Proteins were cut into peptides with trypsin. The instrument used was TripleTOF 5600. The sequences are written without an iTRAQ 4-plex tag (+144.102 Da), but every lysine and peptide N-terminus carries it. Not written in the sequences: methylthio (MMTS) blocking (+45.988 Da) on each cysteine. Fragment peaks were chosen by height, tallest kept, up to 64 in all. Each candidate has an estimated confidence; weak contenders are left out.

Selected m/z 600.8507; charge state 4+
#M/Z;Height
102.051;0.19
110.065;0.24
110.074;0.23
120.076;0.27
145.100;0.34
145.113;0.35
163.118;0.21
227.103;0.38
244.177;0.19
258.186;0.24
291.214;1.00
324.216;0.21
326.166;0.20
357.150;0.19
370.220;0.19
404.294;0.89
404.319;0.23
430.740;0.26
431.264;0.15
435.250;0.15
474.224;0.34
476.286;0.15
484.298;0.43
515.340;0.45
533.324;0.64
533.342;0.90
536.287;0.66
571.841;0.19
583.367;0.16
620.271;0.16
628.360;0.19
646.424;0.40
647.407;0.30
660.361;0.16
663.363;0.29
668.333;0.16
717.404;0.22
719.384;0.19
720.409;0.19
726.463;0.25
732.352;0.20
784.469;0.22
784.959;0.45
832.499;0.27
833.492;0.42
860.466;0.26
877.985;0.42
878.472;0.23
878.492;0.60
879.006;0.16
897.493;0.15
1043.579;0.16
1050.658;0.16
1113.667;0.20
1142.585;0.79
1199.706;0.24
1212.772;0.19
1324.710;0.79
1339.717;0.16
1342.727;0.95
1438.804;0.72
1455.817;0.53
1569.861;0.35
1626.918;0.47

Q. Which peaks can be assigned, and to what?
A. 244.177: b1, 291.214: y1, 404.294: y2, 430.740: b5²⁺, 474.224: b3, 484.298: int KNP, 515.340: y3-H2O, 533.342: y3, 536.287: b7²⁺, 628.360: b9²⁺, 646.424: y4, 663.363: b10-NH3²⁺, 784.959: b12²⁺, 832.499: y6, 860.466: b5, 877.985: b14²⁺, 878.492: b14²⁺ isotope, 1142.585: b8, 1324.710: b10-H2O, 1342.727: b10, 1438.804: b11-NH3, 1455.817: b11

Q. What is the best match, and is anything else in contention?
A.
#1 VDDKNPNALSLLGELELK - confident, 99%

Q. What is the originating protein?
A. Protein CTR9 homolog (VIP6, B5X0I6), residues 587 to 604 (shared; other genes: 3).